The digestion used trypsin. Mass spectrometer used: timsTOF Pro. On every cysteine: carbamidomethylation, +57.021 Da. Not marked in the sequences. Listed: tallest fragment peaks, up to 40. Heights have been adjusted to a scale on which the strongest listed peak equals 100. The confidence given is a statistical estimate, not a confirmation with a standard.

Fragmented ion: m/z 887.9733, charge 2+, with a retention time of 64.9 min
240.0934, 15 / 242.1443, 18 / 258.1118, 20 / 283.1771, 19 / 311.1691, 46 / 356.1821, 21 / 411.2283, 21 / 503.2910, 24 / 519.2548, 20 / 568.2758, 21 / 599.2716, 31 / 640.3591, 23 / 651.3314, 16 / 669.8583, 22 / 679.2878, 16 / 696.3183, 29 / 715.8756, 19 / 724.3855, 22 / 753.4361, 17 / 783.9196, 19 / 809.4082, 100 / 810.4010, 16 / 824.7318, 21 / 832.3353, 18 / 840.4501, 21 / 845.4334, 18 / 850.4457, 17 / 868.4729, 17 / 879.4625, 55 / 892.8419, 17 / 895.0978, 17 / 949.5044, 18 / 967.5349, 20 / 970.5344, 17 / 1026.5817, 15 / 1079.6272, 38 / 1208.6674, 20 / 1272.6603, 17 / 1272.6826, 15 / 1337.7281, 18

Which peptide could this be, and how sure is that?
PNVQQEIVNIHNTLR (confident)

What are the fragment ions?
283.18  a3
311.17  b3
503.29  y4
724.39  y12-NH3^2+
753.44  y6
809.41  b7
850.45  y7-NH3
879.46  parent-NH3^2+
1079.63  y9
1208.67  y10
1272.66  b11

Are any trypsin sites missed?
None were missed.

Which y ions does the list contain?
y4, y6, y9 and y10.

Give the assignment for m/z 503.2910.
The m/z 503.2910 peak is y4, meaning the last 4 residues (NTLR), charge 1+.